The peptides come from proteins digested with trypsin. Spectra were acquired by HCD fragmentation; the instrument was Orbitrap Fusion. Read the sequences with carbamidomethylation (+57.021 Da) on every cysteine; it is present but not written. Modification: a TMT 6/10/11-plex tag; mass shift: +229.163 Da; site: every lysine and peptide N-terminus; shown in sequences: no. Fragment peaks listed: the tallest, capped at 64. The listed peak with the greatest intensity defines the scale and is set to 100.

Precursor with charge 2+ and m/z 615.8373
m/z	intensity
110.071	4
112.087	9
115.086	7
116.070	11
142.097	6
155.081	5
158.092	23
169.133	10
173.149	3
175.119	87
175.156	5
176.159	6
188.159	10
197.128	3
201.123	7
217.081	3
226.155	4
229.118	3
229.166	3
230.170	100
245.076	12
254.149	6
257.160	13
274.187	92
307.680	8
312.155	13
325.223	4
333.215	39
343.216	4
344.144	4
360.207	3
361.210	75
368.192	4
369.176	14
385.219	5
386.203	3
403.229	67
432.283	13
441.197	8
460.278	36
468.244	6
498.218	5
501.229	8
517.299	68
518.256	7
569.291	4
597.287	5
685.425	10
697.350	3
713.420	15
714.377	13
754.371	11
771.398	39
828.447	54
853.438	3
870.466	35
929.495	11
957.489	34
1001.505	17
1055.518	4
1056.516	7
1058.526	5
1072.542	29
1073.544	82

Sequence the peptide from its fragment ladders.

The precursor at m/z 615.8373, charge 2+, has a neutral mass of 1229.660 Da.

y ions, from the C-terminus, starting at water plus a proton (19.018):
y1 175.119: +156.101 = R
y2 274.187: +99.068 = V
y3 403.229: +129.042 = E
y4 518.256: +115.027 = D
y6 714.377: +196.121 = a gap consistent with P + V
y7 771.398: +57.021 = G
y8 870.466: +99.068 = V
From the final y ion to the whole peptide (MH+): 360.20 = M with the terminal +229.16

Take a proton (1.007) as the start and read the b series from the N-terminus:
b1 361.210: +360.203 = M with the terminal +229.16
b2 460.278: +99.068 = V
b3 517.299: +57.021 = G
b5 713.420: +196.121 = a gap consistent with P + V
b6 828.447: +115.027 = D
b7 957.489: +129.042 = E
How far from the last b ion to MH+ minus water? 255.17 = a gap consistent with R + V

From these steps alone: MVG(196.121 Da)DEVR.

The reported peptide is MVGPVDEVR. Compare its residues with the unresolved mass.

196.121: PV, 196.121 by calculation
The peptide's calculated mass is 1229.664 Da.

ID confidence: 0.99
Labelled peaks:
- 112.087: imm R-NH3
- 155.081: int(GP)
- 158.092: y1-NH3
- 169.133: int(PV-CO)
- 175.119: y1
- 197.128: int(PV)
- 201.123: int(EV-CO)
- 217.081: int(DE-CO)
- 229.118: int(EV)
- 230.170: intact tag
- 245.076: int(DE)
- 254.149: int(VGP)
- 257.160: y2-NH3
- 274.187: y2
- 312.155: int(PVD)
- 333.215: a1
- 344.144: int(VDE)
- 361.210: b1
- 369.176: int(GPVD)
- 385.219: y3-H2O
- 386.203: y7²⁺
- 403.229: y3
- 432.283: a2
- 441.197: int(PVDE)
- 460.278: b2
- 501.229: y4-NH3
- 517.299: b3
- 518.256: y4
- 685.425: a5
- 697.350: y6-NH3
- 713.420: b5
- 714.377: y6
- 754.371: y7-NH3
- 771.398: y7
- 828.447: b6
- 853.438: y8-NH3
- 870.466: y8
- 929.495: a7
- 957.489: b7